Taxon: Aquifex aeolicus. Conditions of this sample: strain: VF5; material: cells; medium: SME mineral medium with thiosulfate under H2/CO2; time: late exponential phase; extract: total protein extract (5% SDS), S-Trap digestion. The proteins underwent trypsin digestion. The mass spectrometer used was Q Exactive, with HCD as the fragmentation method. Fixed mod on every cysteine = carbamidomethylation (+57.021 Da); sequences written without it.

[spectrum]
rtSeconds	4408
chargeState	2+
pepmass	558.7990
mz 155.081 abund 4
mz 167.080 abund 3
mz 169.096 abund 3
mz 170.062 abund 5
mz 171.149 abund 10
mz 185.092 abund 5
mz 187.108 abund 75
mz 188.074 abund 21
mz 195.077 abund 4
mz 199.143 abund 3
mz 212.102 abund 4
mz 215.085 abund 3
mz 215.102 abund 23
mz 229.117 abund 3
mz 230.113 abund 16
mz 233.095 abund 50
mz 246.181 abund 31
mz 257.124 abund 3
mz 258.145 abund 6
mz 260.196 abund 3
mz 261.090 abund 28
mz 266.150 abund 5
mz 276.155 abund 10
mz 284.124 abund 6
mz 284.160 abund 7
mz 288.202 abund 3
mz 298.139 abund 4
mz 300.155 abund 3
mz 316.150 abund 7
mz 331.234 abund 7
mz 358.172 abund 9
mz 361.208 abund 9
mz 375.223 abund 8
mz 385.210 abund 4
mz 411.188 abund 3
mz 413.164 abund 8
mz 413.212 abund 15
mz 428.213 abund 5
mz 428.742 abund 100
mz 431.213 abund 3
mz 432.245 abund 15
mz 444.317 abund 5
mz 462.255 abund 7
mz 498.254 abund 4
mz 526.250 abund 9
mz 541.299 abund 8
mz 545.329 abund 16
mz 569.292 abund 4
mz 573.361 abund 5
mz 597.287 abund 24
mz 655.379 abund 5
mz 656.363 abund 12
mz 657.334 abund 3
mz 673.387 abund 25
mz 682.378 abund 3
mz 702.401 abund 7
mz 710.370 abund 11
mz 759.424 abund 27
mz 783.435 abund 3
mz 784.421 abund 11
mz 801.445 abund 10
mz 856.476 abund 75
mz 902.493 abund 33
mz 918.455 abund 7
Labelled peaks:
246.181 → y2
361.208 → y3
432.245 → y4
545.329 → y5
673.387 → y6
801.445 → y7
902.493 → y8
215.102 → b2
316.150 → b3
655.379 → y6-18
656.363 → y6-17
783.435 → y7-18
784.421 → y7-17
298.139 → b3-18
187.108 → a2
300.155 → internal IAD
358.172 → internal TQQ
428.213 → internal QIAD
Rank 1: DVTQQIADVK [secure, 99%]
PTMs: none
Monoisotopic mass: 1115.5823 Da
Error: +1.1 ppm
Explained intensity: 35%
Cleavages seen: 7 of 9
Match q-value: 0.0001
Source protein: Acetolactate synthase (ilvB, O66759)
Protein positions: 164-173
Observed mass: 1115.583 Da
Order not shown by the fragments: D1-V2, V9-K10
Another precursor seems to contribute: MEPGEEIAIK, charge 2, m/z 558.78; its peaks: y2 260.196, b2 261.090, y3 331.234, y4 444.317, y5 573.361, y6 702.401, y7 759.424, y8 856.476